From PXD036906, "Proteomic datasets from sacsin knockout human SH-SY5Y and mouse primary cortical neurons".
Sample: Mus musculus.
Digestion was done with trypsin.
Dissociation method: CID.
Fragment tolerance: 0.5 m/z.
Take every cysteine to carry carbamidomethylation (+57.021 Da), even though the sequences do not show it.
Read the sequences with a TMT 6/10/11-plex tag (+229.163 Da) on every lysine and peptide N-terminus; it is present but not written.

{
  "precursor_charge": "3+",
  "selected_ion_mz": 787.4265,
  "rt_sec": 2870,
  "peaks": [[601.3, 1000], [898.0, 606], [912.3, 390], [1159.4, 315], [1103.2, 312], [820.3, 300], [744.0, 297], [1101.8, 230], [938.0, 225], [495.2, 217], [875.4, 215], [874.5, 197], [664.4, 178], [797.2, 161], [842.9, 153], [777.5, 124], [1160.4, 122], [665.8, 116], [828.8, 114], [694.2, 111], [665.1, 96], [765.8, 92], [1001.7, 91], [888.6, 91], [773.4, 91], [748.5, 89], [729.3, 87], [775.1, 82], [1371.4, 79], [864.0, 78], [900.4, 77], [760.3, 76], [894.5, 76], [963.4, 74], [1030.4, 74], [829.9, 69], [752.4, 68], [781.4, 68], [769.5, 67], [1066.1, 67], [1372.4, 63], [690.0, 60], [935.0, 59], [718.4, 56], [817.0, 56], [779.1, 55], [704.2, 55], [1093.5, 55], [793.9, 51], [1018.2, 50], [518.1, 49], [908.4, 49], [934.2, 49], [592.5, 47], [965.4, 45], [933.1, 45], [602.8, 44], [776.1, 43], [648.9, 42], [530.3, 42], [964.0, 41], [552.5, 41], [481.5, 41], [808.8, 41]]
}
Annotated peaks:
m/z 601.3: b7++
m/z 1159.4: y13
m/z 744.0: b10++
m/z 495.2: b5++
m/z 874.5: y10
m/z 1160.4: y13 13C
m/z 665.8: b8++
m/z 828.8: b12++
m/z 1001.7: y19++
m/z 900.4: y17++
m/z 518.1: y6
Candidates, best first: {"EAMAKPDEGVVASVSGGAAR": "firm"}
Modifications: only the fixed ones
Backbone bonds with an ion: 8 of 19
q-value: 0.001
Protein: MKIAA4127 protein (Bltp3a, Q570Z6)
Location: 1146-1165
Residues the ladder does not order: A2-M3, A4-K5, P6-D7, G9-V10, V11-A12, S13-V14, S15-R20